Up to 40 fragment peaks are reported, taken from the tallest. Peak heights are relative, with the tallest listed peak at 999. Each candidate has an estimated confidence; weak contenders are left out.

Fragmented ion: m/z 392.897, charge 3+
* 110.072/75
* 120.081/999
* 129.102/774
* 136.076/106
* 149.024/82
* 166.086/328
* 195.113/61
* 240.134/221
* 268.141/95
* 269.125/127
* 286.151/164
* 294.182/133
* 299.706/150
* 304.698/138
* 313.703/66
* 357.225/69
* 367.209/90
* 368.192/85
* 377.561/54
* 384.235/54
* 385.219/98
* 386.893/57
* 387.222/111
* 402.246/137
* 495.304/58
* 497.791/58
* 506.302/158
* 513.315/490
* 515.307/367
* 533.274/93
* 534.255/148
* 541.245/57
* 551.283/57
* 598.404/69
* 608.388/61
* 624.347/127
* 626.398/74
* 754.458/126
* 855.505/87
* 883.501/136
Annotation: 166.09 is y1 +F | 294.18 is y2 +K | 551.28 is y4 +QE | 286.15 is b2 +ER | 385.22 is b3 +V | 513.32 is b4 +K | 626.40 is b5 +I | 313.70 is b5^2 | 754.46 is b6 +Q | 883.50 is b7 +E | 506.30 is b8^2 +K | 533.27 is y4-H2O | 534.26 is y4-NH3 | 268.14 is b2-H2O | 269.13 is b2-NH3 | 367.21 is b3-H2O | 368.19 is b3-NH3 | 495.30 is b4-H2O | 608.39 is b5-H2O | 304.70 is b5-H2O^2 | 497.79 is b8-NH3^2 | 357.23 is a3 | 598.40 is a5 | 855.51 is a7 | 386.89 is precursor-H2O^3 | 387.22 is precursor-NH3^3 | 120.08 is Imm-F
Peptide candidates: {"ERVKIQEKF": "very strong"}
Explained intensity: 65%
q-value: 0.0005
Protein match: Beta-2-glycoprotein 1 (APOH, P02749)
Organism: Homo sapiens
Neutral mass: 1175.669 Da
Residues whose order the peaks leave open: E1-R2

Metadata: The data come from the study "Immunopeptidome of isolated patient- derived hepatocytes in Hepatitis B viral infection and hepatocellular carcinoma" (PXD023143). organism=Homo sapiens. Protease: none. The measurements used Orbitrap Fusion Lumos as the mass spectrometer and HCD for fragmentation.